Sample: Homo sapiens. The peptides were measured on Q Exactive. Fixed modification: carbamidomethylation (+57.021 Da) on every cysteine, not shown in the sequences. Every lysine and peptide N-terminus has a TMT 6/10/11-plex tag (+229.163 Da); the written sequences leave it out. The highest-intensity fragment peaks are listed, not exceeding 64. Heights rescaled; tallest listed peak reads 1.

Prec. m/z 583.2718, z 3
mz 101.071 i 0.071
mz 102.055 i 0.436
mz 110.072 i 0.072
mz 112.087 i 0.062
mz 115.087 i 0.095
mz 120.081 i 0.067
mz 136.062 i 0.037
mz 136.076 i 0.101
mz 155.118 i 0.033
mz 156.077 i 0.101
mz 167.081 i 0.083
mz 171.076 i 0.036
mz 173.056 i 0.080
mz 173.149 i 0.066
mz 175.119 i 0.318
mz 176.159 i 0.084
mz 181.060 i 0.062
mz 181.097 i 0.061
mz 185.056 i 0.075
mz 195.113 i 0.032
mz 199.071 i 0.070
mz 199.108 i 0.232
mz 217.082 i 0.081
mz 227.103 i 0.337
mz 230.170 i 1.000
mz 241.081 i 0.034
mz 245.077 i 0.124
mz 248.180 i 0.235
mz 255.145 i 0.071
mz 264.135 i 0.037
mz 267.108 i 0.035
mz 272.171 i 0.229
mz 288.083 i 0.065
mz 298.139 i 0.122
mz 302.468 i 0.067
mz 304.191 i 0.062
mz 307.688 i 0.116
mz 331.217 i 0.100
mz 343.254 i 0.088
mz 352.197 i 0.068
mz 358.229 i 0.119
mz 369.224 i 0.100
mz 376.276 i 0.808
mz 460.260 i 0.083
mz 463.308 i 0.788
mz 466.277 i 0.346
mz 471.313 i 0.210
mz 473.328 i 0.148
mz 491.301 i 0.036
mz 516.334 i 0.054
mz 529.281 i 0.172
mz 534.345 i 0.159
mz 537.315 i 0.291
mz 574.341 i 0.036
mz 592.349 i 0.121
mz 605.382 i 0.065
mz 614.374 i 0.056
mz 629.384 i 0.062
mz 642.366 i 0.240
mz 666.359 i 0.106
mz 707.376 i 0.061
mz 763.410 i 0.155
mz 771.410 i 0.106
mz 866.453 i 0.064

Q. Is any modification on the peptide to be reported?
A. Yes, it carries phosphorylation on S3.

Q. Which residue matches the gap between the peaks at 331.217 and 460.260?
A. The observed gap, 129.043, agrees with the residue mass of glutamate (E), 129.043.

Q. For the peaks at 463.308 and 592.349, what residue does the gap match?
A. The gap comes to 129.041. The residue that fits is glutamate (E), residue mass 129.043.

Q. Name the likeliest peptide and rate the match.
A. TES[Phospho]LEGDDESK
Confidence: 99%
Alternatives: nothing close

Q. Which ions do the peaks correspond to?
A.
- 230.170: tag ion
- 376.276: y1+
- 463.308: y2+
- 102.055: imm. E
- 642.366: b4-H3PO4+
- 529.281: b3-H3PO4+
- 592.349: y3+
- 771.410: b5-H3PO4+
- 331.217: b1+
- 460.260: b2+
- 288.083: int. GDD
- 707.376: y4+
- 574.341: y3-H2O+

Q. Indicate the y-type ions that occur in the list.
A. y1, y2, y3 and y4.

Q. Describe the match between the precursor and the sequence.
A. Calculated m/z 583.2728 implies an error of -1.8 ppm.

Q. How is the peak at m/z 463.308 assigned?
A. Ion: y2+. m/z: 463.308. Corresponds to the last 2 residues (SK), charge 1+.